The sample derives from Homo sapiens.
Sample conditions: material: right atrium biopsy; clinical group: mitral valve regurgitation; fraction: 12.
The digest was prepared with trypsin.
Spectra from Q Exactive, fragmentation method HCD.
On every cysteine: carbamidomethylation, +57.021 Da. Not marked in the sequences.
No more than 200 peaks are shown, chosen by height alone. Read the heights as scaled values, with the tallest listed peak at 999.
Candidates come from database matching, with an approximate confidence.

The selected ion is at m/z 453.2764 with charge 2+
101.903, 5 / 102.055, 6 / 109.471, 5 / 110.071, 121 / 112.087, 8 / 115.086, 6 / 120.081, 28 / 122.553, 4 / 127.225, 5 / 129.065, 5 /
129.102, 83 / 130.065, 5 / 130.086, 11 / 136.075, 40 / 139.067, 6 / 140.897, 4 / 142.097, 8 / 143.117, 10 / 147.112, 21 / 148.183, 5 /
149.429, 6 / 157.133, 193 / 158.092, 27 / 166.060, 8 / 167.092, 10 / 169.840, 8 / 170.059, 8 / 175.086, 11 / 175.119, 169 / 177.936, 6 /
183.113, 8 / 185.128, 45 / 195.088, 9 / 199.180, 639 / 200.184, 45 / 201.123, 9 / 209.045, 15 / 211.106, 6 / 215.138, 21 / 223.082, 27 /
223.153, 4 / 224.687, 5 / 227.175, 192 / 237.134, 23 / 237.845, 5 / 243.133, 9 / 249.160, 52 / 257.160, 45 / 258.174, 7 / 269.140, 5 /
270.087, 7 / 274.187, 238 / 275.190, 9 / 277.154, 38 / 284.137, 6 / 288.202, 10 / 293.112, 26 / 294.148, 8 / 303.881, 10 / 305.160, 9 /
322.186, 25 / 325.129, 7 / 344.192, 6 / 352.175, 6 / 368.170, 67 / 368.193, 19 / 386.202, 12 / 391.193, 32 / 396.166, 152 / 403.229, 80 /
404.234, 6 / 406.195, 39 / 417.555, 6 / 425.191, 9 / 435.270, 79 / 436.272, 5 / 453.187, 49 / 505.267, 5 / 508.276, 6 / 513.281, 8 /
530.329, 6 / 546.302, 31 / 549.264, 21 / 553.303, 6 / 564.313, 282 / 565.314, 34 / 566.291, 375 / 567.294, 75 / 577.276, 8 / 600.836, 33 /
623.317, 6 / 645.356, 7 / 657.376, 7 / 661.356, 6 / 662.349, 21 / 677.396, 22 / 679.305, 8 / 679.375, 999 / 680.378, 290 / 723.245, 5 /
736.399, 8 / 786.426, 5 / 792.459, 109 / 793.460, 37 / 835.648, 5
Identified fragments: 147.11 is y(1) +K, 566.29 is y(4) +W[+3.9949]TQ, 679.38 is y(5) +L, 792.46 is y(6) +L, 227.18 is b(2) +LL, 530.33 is b(4) +LW[+3.9949], 129.10 is y(1)-H2O, 130.09 is y(1)-NH3, 257.16 is y(2)-H2O, 549.26 is y(4)-NH3, 662.35 is y(5)-NH3, 199.18 is a(2), 200.18 is a(2) 13C, 567.29 is y(4) 13C, 680.38 is y(5) 13C, 793.46 is y(6) 13C
Sequence: LLLW[+3.9949]TQK
Certainty: 0.85
Mods: oxidation to kynurenine on W4 | Elemental formula: C43H72N10O11 | Monoisotopic mass: 904.5382 Da | Intensity explained: 55% | Bonds covered: 5 of 6 | Measured neutral mass: 904.538 Da | Order taken from the database: T5-Q6